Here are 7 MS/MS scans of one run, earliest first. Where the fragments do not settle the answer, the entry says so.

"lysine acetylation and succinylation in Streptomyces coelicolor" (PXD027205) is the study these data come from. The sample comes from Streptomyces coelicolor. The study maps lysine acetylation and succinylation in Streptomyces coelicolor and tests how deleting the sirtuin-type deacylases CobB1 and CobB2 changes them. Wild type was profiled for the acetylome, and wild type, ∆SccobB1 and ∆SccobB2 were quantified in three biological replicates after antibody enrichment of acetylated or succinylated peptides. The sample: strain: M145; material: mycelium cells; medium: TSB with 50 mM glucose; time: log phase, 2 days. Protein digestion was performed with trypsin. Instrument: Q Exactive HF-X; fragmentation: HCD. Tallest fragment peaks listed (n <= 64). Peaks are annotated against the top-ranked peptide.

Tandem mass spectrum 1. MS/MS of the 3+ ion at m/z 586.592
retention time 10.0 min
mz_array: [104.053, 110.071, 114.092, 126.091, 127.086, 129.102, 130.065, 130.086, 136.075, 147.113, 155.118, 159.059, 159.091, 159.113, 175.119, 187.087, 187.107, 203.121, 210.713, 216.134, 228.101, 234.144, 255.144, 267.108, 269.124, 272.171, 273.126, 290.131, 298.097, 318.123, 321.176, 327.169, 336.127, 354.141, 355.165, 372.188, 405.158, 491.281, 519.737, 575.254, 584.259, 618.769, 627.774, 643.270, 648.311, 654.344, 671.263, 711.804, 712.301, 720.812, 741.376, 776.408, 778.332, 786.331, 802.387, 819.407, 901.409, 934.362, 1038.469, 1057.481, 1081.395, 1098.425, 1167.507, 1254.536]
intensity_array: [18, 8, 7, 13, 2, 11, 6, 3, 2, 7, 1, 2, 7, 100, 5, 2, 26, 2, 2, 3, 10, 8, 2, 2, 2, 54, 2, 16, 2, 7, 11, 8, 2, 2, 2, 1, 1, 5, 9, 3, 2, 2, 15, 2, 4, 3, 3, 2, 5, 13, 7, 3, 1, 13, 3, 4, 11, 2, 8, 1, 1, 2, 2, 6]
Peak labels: y1 +K (147.113) | y2 +S (234.144) | y3 +S (321.176) | y4 +K[Acetyl] (491.281) | y5 +Y (654.344) | y6 +S (741.376) | y7 +C[Carbamidomethyl] (901.409) | y8 +H (1038.469) | y8(2+) (519.737) | y9 +E (1167.507) | y9(2+) (584.259) | y10 +S (1254.536) | y10(2+) (627.774) | y11(2+) +W (720.812) | y12(2+) +M (786.331) | b2 +SV (187.107) | y1-18 (129.102) | y1-17 (130.086) | y2-18 (216.134) | y9-18(2+) (575.254) | y10-18(2+) (618.769) | y11-18(2+) (711.804) | y11-17(2+) (712.301) | a2 (159.113) | internal-EH (267.108) | internal-HC[Carbamidomethyl] (298.097) | internal-SEH-18 (336.127) | internal-SEH (354.141) | internal-MWS (405.158) | imm(M) (104.053) | imm(H) (110.071) | imm(K(ac)-17) (126.091) | imm(Y) (136.075) | imm(W) (159.091)
Possible identities:
1. SVMWSEHC[Carbamidomethyl]SYK[Acetyl]SSK [high, 99%]

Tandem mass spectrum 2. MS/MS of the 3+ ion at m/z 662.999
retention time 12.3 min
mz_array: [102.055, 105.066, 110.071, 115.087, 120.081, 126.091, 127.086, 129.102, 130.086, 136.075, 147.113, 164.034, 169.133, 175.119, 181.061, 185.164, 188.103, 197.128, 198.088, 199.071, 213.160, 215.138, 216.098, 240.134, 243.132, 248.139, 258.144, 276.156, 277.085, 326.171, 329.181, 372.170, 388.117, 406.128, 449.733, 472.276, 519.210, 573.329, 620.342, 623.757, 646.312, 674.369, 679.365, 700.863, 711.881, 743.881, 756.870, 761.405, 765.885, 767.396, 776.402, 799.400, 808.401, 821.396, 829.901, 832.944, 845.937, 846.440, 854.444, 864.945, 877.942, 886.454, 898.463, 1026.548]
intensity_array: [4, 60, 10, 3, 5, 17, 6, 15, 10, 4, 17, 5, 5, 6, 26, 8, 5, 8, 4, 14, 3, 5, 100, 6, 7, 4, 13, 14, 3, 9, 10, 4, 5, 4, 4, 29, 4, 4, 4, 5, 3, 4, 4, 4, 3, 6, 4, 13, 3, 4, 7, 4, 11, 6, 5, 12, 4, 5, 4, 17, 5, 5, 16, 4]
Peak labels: no ion series assigned
Possible identities: unidentified

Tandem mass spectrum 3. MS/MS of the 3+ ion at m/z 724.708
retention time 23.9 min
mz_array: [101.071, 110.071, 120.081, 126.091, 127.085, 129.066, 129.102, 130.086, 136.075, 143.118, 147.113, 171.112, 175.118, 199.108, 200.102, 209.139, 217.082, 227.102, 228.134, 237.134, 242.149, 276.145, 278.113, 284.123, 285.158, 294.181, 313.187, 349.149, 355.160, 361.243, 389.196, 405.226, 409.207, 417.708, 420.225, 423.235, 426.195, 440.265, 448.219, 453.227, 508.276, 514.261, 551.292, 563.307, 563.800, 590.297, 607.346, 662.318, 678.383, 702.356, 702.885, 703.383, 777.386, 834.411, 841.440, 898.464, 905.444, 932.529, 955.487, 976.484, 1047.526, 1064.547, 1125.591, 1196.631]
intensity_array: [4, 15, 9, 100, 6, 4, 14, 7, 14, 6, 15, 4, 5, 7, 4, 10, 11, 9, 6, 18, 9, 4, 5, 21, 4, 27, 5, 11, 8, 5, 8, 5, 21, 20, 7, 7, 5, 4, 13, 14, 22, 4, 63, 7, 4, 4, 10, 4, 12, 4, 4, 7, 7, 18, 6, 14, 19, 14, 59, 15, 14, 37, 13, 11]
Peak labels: y7 (777.386) | y8 +G (834.411) | y9 +A (905.444) | y10 +A (976.484) | imm(H) (110.071) | imm(Y) (136.075)
Possible identities:
1. YREVHIVADLAAGDATATIW [low, 55%]

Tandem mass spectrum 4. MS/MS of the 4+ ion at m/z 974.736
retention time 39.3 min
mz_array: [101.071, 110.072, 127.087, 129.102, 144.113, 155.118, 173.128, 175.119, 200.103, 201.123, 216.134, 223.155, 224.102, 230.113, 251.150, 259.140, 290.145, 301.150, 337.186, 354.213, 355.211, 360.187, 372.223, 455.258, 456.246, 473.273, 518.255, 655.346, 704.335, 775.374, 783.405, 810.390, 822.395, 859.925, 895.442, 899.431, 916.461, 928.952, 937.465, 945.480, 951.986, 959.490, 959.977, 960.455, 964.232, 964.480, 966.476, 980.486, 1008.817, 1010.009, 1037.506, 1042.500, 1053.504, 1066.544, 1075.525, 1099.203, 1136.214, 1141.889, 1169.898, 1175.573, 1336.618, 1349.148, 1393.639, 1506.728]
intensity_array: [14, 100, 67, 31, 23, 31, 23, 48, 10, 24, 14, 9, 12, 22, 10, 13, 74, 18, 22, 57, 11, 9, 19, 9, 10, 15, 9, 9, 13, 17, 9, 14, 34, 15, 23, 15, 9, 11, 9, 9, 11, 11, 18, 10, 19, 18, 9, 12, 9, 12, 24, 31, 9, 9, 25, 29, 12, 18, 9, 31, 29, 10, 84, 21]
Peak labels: y1 +R (175.119) | y2 +D (290.145) | y4 +LD (518.255) | y5 +W (704.335) | y6 +A (775.374) | y8 +YV (1037.506) | y11 +PSD (1336.618) | y12 +G (1393.639) | y13 +I (1506.728) | y14(2+) +H (822.395) | y16(2+) +NV (928.952) | y24(3+) (899.431) | y27(3+) +SQI (1008.817) | y28(3+) +T (1042.500) | y29(3+) +V (1075.525) | y30(3+) +A (1099.203) | y31(3+) +Q (1141.889) | y32(3+) +T (1175.573) | b2 +IS (201.123) | a2 (173.128) | internal-QA (200.103) | internal-HI-28 (223.155) | internal-TQ (230.113) | internal-HI (251.150) | internal-TQA (301.150) | imm(Q) (101.071) | imm(H) (110.072)
Possible identities:
1. ISK[Acetyl]TQAVTSQIPDRDLGADNVHIGPSDYVAWLDDR with an M+1 precursor [medium, 75%]
2. ISK[Acetyl]TQ[Deamidated]AVTSQIPDRDLGADNVHIGPSDYVAWLDDR [very low, 10%]
3. ISK[Acetyl]TQAVTSQIPDRDLGADN[Deamidated]VHIGPSDYVAWLDDR [very low, 5%]
4. ISK[Acetyl]TQAVTSQ[Deamidated]IPDRDLGADNVHIGPSDYVAWLDDR [very low, 5%]
A deamidated peptide is hard to tell from a heavier isotope of the unmodified one.

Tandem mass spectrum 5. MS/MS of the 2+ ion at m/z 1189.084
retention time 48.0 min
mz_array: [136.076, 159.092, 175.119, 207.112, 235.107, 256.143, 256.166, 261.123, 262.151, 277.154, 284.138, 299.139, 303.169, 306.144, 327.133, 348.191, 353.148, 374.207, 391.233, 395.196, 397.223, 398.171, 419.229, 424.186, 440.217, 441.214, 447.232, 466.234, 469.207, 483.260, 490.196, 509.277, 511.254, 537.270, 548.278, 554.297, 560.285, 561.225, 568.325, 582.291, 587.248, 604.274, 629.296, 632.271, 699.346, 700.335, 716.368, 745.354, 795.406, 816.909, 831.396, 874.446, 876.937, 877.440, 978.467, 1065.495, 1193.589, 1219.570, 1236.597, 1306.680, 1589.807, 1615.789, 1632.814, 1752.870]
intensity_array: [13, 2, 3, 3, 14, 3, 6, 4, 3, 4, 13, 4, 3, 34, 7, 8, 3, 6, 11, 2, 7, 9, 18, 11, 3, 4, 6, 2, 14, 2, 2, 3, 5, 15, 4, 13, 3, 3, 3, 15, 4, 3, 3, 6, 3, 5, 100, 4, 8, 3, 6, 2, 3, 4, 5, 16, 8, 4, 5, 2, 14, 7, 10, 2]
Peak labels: y1 +R (175.119) | y2 +S (262.151) | y4 +GQ (447.232) | y5 +T (548.278) | y7 +PA (716.368) | y8 +D (831.396) | y9 +F (978.467) | y10 +S (1065.495) | y11 +K[Carbamyl] (1236.597) | y14 +PWI (1632.814) | y14(2+) (816.909) | b2 +YA (235.107) | b3 +A (306.144) | b4 +L (419.229) | b5 +Y (582.291) | b6 +Y (745.354) | y7-17 (699.346) | y11-17 (1219.570) | y14-17 (1615.789) | a2 (207.112) | a4 (391.233) | a5 (554.297) | internal-PW-28 (256.143) | internal-AAL (256.166) | internal-YP (261.123) | internal-LY (277.154) | internal-PW (284.138) | internal-YY-28 (299.139) | internal-YY (327.133) | internal-ALY (348.191) | internal-PWI (397.223) | internal-YYP (424.186) | internal-LYY (440.217) | internal-ALYY (511.254) | internal-LYYP (537.270) | internal-YPWI (560.285) | internal-PWIK[Carbamyl] (568.325) | imm(Y) (136.076) | imm(W) (159.092)
Possible identities:
1. YAALYYPWIK[Carbamyl]SFDPATGQSR [fairly high, 90%]

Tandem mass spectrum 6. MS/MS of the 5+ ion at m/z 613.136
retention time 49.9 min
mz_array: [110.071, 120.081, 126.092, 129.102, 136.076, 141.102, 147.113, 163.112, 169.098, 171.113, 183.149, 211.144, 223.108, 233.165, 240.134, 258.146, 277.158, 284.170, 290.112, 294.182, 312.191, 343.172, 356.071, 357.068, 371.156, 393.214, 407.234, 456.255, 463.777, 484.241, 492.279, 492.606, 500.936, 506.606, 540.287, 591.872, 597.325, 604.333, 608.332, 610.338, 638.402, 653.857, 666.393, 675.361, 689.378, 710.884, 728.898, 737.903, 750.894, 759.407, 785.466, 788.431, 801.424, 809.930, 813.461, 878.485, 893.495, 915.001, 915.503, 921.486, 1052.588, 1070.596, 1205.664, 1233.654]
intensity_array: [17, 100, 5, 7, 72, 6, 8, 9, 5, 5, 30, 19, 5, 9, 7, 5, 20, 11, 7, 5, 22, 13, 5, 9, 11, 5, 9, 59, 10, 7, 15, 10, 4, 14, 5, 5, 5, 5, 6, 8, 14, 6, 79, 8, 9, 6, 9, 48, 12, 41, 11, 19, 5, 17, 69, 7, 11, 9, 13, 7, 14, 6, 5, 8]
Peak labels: y1 +K (147.113) | y2 +H (284.170) | y7 (921.486) | y11(2+) (675.361) | y12(2+) +A (710.884) | y13(2+) +P (759.407) | y13(3+) (506.606) | y14(2+) +T (809.930) | y14(3+) (540.287) | y16(2+) +PI (915.001) | y16(3+) (610.338) | b3 +RAD (343.172) | b4 +L (456.255) | b5(2+) +P (277.158) | b6 +L (666.393) | b7 +F (813.461) | b7(2+) (407.234) | b8(2+) +L (463.777) | b10 +GS (1070.596) | b11 +Y (1233.654) | y1-18 (129.102) | y13-17(2+) (750.894) | y14-17(2+) (801.424) | b10-18 (1052.588) | b11-18(2+) (608.332) | a7 (785.466) | a11 (1205.664) | internal-PA-28 (141.102) | internal-PA (169.098) | internal-LG (171.113) | internal-LP-28 (183.149) | internal-LP (211.144) | internal-LGS-18 (240.134) | internal-LGS (258.146) | internal-PIT-18 (294.182) | internal-PIT (312.191) | internal-PASD (371.156) | internal-PASDI (484.241) | internal-PASDIL (597.325) | imm(H) (110.071) | imm(F) (120.081) | imm(Y) (136.076) | y16(2+)+i (915.503)
Possible identities:
1. RADLPLFLGSYPITPASDILHELSK[Carbamyl]HK [medium, 65%]

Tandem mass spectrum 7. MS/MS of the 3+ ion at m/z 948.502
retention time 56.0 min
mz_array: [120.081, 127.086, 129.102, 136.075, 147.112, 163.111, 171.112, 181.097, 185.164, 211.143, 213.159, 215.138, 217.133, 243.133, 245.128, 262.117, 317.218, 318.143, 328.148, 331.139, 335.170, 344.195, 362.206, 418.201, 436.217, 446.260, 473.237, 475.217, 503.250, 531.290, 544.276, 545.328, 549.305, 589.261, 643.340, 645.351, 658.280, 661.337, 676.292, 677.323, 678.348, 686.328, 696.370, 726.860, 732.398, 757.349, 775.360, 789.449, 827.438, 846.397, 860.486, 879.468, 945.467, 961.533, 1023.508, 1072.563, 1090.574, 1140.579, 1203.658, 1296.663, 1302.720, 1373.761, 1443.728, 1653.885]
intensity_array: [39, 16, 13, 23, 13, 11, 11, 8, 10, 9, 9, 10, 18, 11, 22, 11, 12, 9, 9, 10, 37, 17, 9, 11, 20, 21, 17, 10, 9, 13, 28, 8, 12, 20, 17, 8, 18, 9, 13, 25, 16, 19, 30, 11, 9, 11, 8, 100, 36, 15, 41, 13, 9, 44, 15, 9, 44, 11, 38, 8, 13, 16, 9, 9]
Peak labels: y1 +K (147.112) | y3 +AV (317.218) | y4 +E (446.260) | y5 +V (545.328) | y7 +PF (789.449) | y8 +A (860.486) | y9 +T (961.533) | y10 +E (1090.574) | y11 +I (1203.658) | y12 +V (1302.720) | y13 +A (1373.761) | b2 +YK[Carbamyl] (335.170) | b3 +T (436.217) | b4 +L (549.305) | b5 +F (696.370) | b8 +PTE (1023.508) | b11(2+) +FNS (686.328) | y1-18 (129.102) | y10-18 (1072.563) | b2-17 (318.143) | b4-18 (531.290) | b8-18(2+) (503.250) | b11-18(2+) (677.323) | b12-18(2+) (726.860) | internal-VA (171.112) | internal-VI-28 (185.164) | internal-VI (213.159) | internal-TL (215.138) | internal-FP-28 (217.133) | internal-IE (243.133) | internal-FP (245.128) | internal-FN (262.117) | internal-PTE (328.148) | internal-PFV (344.195) | internal-TLF (362.206) | internal-PFVE (473.237) | internal-FPTE (475.217) | internal-PFVEA (544.276) | internal-PTEFN (589.261) | internal-PFVEAV (643.340) | internal-PTEFNS (676.292) | imm(F) (120.081) | imm(Y) (136.075)
Possible identities:
1. YK[Carbamyl]TLFPTEFNSVAVIETAPFVEAVK [fairly high, 90%]